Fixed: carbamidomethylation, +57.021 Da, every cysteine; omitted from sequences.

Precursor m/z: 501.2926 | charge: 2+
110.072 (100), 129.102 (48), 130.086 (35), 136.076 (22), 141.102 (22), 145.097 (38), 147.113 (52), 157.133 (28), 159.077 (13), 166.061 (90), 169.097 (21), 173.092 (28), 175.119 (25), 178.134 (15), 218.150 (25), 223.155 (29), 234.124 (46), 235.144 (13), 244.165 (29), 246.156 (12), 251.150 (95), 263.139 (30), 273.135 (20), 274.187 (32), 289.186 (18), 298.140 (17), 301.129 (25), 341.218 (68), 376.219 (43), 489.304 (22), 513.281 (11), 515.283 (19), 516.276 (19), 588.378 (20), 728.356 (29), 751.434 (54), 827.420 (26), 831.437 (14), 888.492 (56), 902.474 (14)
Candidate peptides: {"IHYVISAAK": "99%"}
Molecular formula: C47H76N12O12; Calculated monoisotopic mass: 1000.5706 Da; Intensity explained: 54%; Cleavages seen: 7 of 8; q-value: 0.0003; Neutral mass: 1000.571 Da; Order not fixed by the main ion series: Y3-V4
Peak assignments: 110.072 H immonium; 129.102 y1-H2O; 130.086 y1-NH3; 136.076 Y immonium; 147.113 y1; 159.077 int. SA; 218.150 y2; 223.155 a2; 235.144 int. YV-CO; 251.150 b2; 263.139 int. YV; 273.135 int. HY-CO; 289.186 y3; 301.129 int. HY; 376.219 y4; 489.304 y5; 513.281 b4; 751.434 y7; 888.492 y8

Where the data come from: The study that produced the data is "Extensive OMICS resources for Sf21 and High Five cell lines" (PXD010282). Organisms in this study: Spodoptera frugiperda and Trichoplusia ni. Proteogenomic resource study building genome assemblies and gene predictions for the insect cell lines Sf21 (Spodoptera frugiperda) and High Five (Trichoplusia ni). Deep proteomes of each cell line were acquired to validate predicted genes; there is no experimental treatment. Recorded for this sample: strain: Sf21; material: cells; extract: tryptic peptides, high pH reversed-phase prefractionated; method: MaxQuant Andromeda peak list, HCD FTMS. The peptides come from proteins digested with trypsin. Charge deconvolution was applied to those fragments whose charge was readable.